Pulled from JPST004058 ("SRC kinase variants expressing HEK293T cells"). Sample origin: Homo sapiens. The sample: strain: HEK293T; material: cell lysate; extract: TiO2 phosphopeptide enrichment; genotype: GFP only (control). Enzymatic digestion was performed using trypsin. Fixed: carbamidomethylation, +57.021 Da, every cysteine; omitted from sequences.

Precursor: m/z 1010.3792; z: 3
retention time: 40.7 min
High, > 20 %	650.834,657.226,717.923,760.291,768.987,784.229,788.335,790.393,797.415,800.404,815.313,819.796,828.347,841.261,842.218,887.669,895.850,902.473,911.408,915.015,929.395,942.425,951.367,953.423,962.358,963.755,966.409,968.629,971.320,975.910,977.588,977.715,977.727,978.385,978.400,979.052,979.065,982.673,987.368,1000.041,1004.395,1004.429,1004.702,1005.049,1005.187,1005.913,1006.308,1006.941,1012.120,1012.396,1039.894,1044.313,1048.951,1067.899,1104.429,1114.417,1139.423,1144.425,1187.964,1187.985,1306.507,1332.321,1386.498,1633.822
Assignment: RPS(ph)PPEPWDEEDGASCSTFFGS(ph)EER - long shot, 35%
Neutral mass: 3028.116 Da
What each peak is: 657.226 [y5]; 951.367 [y7]; 1139.423 [y9]; 1386.498 [y11]; 815.313 [y14^2]; 1039.894 [b18^2]; 1104.429 [b19-H2O^2]; 977.727 [p-H3PO4^3]; 1004.395 [p-H2O^3]; 1004.702 [p-NH3^3]